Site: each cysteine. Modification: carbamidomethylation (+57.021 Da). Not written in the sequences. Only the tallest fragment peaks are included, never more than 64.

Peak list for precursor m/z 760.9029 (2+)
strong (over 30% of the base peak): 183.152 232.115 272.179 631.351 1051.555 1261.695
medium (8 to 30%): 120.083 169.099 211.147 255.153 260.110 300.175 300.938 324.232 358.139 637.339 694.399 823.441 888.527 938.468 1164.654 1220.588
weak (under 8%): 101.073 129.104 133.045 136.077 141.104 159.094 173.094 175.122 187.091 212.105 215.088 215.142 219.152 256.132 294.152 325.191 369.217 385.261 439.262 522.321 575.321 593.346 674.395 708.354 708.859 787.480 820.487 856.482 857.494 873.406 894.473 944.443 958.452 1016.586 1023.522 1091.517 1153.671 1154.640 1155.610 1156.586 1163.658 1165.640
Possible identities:
  CVPILDETGTIFR (confident, 99%)
Formula: C67H109N17O21S
Theoretical neutral mass: 1519.7705 Da
Mass error: +13.7 ppm
Share of listed intensity explained: 59%
Bond coverage: 7 of 12
From protein: Cyclic di-AMP binding protein CbpA (cbpA, A0AAW9JZP9)
Location: 36-48
Organism: Carnobacterium maltaromaticum
Residues whose order the peaks leave open: C1-V2, P3-I4, G9-F12
Peaks accounted for: 232.115 -> a2, 1261.695 -> y11, 1051.555 -> y9, 631.351 -> y11++, 183.152 -> internal-PI-CO, 260.110 -> b2, 211.147 -> internal-PI, 938.468 -> y8, 120.083 -> imm. F, 823.441 -> y7, 694.399 -> y6, 324.232 -> internal-PIL, 439.262 -> internal-PILD, 593.346 -> y5, 175.122 -> y1, 133.045 -> a1, 215.142 -> internal-TI
Apparently also in the isolation window: NDQFQTLVAEVTR, charge 2, m/z 760.90; its peaks: 358.139 -> b3, 575.321 -> y5, 674.395 -> y6, 787.480 -> y7, 888.527 -> y8, 1016.586 -> y9, 1163.658 -> y10

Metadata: Sample details: material: bacterial cells; medium: meat simulation medium; time: exponential growth phase. Enzyme used for proteolysis: trypsin. Precursors were fragmented using HCD; instrument: Q Exactive HF-X.